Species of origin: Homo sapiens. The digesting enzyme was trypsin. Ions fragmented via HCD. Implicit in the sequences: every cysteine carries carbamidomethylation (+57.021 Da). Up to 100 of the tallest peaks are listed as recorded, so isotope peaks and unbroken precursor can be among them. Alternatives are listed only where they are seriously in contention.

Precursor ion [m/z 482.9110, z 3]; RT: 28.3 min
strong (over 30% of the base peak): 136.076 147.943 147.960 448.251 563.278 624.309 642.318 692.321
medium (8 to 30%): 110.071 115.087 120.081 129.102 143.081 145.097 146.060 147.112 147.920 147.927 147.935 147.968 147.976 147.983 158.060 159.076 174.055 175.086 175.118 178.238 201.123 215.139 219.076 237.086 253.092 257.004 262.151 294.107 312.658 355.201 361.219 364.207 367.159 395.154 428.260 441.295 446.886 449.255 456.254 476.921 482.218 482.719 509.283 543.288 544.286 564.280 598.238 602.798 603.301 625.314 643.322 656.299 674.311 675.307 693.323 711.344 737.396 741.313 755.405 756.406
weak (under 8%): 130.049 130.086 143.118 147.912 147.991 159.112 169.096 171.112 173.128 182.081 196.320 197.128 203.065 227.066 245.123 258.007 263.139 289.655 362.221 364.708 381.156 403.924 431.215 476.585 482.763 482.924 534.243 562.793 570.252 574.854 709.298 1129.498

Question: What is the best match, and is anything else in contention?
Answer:
* EIRQDIEDSVSR	99%

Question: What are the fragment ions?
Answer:
y1	175.118
y2	262.151
y3	361.219
y4	448.251
y5	563.278
y6	692.321
y10 2+	602.798
b5	642.318
b6	755.405
y2-NH3	245.123
y6-H2O	674.311
b4-H2O	509.283
b5-H2O	624.309
b5-H2O 2+	312.658
b6-H2O	737.396
a2	215.139
internal-DS	203.065
y3 isotope	362.221
y4 isotope	449.255
y5 isotope	564.280
y10 2+ isotope	603.301
b5-H2O isotope	625.314
b5 isotope	643.322
y6 isotope	693.323
b6 isotope	756.406

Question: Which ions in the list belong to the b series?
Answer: b5 and b6.

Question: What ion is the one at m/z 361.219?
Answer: The peak at m/z 361.219 is assigned to y3, which represents the last 3 residues (VSR), charge 1+.

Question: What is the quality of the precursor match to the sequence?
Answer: Theoretical m/z = 482.9110, thus error = +0.1 ppm.